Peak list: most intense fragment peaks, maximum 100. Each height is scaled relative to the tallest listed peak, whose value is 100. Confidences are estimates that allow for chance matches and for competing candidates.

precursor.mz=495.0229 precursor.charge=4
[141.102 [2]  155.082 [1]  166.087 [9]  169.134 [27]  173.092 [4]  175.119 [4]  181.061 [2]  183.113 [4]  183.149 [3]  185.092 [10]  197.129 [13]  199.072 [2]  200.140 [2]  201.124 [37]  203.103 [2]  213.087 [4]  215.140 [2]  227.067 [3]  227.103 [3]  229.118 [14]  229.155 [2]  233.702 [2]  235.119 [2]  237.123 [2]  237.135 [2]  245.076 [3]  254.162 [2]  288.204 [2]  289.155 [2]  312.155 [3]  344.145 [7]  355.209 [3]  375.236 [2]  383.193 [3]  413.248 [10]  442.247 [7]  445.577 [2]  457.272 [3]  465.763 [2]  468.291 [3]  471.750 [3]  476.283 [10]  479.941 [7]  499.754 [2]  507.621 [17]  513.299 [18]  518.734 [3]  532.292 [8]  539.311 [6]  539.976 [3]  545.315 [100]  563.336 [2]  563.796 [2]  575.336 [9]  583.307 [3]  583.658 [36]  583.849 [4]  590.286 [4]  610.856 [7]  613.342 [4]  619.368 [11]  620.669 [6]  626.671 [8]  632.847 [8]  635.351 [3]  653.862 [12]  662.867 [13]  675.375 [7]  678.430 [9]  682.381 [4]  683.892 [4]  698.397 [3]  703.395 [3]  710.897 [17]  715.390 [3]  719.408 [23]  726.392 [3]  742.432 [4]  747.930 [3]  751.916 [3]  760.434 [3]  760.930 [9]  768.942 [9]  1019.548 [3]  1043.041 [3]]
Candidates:
1) VEDPVAEAPRPFPARGRL, 0.99
Molecular formula: C88H141N27O25 | Theoretical neutral mass: 1976.0592 Da | Residues the ladder does not order: P9-R10, P11-G16, R17-L18
Peak assignments:
y(2)+ 288.204
y(8)++ 457.272
y(10)++ 583.849
y(11)++ 619.368
y(11)+++ 413.248
y(12)++ 683.892
y(13)++ 719.408
y(13)+++ 479.941
y(14)++ 768.942
y(15)+++ 545.315
y(16)+++ 583.658
y(17)+++ 626.671
b(2)+ 229.118
b(3)+ 344.145
y(10)-NH3++ 575.336
y(11)-NH3++ 610.856
y(12)-NH3++ 675.375
y(13)-NH3++ 710.897
y(14)-NH3++ 760.434
a(2)+ 201.124
PV-CO internal 169.134
DP-CO internal 185.092
PV internal 197.129
DP internal 213.087
ED-H2O internal 227.067
ED internal 245.076
PR internal 254.162
DPV internal 312.155
DPVA internal 383.193

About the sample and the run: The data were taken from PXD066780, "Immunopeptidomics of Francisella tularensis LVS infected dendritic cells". The peptides went into the measurement without being digested by a protease. MS used: Q Exactive.